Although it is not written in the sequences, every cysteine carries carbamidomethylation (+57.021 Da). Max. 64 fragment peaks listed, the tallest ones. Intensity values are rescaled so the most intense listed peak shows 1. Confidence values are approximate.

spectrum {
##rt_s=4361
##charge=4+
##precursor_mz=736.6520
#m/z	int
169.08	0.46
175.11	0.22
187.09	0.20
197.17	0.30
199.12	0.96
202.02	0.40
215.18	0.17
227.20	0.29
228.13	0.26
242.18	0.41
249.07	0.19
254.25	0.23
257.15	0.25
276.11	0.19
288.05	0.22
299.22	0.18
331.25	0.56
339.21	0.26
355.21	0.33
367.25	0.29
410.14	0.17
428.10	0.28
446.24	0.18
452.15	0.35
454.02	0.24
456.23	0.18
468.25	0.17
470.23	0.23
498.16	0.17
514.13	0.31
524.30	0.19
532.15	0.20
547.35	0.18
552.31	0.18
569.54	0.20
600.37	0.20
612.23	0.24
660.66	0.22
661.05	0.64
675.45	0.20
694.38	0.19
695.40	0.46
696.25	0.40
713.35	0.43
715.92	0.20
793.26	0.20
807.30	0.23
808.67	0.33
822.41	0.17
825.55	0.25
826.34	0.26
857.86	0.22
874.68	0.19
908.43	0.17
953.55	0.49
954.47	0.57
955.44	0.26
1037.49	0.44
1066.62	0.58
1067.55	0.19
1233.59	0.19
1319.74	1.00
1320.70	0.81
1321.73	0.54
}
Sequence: IIQQETLQLINSNEPGVIMFKTDALK
How sure: secure
PTMs: none; Formula: C131H219N33O41S; Calculated mass: 2942.5787 Da; Precursor error: +0.1 ppm; Backbone bonds with an ion: 14 of 25; Protein match: Mediator of RNA polymerase II transcription subunit 14 (MED14, O60244); Protein positions: 1223-1248; Residues whose order the peaks leave open: Q4-T6, L9-N11, S12-E14, P15-V17, A24-K26
Explained peaks: a2+ 199.12, b2+ 227.20, y2-H2O+ 242.18, y3+ 331.25, b3+ 355.21, y4+ 446.24, y5+ 547.35, b5+ or y11++ 612.23, y12++ 660.66, y6+ 675.45, b6-H2O+ 695.40, b6+ 713.35, y13-H2O++ 715.92, y7+ 822.41, y15++ 825.55, b7+ 826.34, y8+ 953.55, b8+ 954.47, b8+ 13C 955.44, y9+ 1066.62, y12+ 1319.74, y12+ 13C 1320.70

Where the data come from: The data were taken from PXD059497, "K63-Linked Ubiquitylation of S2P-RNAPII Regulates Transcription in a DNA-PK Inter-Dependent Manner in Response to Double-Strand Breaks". Taxonomy: Homo sapiens. Sample conditions: strain: U2OS; material: cell lysate immunoprecipitate; treatment: neocarzinostatin; time: 2 h; antibody: control IgG; extract: immunoprecipitation, on-bead digestion. Peptides were generated by digestion with trypsin. The instrument was Orbitrap Fusion Lumos, and the fragmentation method was HCD. The fragment scans are low resolution (about ±0.5 m/z).